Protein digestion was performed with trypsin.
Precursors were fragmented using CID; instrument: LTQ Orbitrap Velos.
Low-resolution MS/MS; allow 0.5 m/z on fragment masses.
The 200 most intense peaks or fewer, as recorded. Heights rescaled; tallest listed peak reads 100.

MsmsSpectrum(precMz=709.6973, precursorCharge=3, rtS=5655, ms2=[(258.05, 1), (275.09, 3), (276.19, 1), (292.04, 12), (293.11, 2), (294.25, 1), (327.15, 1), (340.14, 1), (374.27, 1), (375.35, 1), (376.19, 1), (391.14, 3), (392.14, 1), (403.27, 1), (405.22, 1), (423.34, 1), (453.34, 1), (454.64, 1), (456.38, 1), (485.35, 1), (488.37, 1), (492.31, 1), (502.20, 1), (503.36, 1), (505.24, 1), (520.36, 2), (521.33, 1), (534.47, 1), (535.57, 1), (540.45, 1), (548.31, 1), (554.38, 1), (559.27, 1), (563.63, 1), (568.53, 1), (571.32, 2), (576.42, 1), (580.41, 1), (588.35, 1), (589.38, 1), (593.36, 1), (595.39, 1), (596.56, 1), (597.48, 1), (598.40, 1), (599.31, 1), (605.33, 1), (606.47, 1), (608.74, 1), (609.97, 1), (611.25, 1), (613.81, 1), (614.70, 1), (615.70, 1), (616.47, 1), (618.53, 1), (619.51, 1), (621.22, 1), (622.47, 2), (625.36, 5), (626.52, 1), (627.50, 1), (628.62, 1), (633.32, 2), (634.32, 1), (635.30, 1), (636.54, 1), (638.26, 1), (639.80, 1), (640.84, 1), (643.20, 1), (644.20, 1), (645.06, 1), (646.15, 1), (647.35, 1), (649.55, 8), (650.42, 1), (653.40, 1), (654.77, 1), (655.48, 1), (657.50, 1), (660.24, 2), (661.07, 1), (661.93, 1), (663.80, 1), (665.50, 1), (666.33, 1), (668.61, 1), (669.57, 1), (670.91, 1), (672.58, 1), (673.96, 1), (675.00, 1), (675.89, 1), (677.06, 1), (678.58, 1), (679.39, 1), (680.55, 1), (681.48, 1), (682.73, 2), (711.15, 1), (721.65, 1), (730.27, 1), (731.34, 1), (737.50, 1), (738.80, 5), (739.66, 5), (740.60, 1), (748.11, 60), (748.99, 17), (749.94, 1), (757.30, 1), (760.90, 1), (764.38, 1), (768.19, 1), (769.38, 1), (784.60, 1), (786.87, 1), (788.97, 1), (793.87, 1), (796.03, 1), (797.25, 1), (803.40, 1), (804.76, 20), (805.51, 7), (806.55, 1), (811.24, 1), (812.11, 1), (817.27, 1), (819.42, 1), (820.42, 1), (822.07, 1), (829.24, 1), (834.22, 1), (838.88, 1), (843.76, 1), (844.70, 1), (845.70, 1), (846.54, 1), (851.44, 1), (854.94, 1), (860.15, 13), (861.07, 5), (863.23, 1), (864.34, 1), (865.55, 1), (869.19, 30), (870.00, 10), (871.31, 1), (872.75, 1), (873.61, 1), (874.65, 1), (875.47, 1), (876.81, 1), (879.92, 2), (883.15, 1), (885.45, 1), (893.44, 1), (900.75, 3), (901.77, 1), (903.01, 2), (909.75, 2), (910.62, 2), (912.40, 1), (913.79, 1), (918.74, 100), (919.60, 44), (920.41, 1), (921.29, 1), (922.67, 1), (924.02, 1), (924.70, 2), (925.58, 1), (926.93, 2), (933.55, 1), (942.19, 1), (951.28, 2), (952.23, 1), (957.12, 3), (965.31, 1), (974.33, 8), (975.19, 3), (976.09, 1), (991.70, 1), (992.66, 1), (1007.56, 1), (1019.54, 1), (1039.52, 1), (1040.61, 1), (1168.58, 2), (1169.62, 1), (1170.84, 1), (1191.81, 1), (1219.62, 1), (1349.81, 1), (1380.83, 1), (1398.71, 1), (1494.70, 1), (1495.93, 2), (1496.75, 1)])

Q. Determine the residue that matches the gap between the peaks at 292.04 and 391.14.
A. The two peaks differ by 99.10; this matches valine (V), residue mass 99.07.

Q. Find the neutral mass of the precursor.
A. 2126.070 Da, from (m/z − 1.00728) × 3.

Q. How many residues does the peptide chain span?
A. 17 residues long.

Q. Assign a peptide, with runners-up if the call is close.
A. YQVEIPTQEDWIHLVEK
Est. probability: 99%

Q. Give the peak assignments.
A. 275.09 = b2-17, 292.04 = b2, 391.14 = b3, 392.14 = b3 M+1, 625.36 = y5, 626.52 = y5 M+1, 738.80 = y12-18^2+, 748.11 = y12^2+, 804.76 = y13^2+, 860.15 = y14-18^2+, 869.19 = y14^2+, 918.74 = y15^2+, 974.33 = y16-17^2+, 1168.58 = y9, 1169.62 = y9 M+1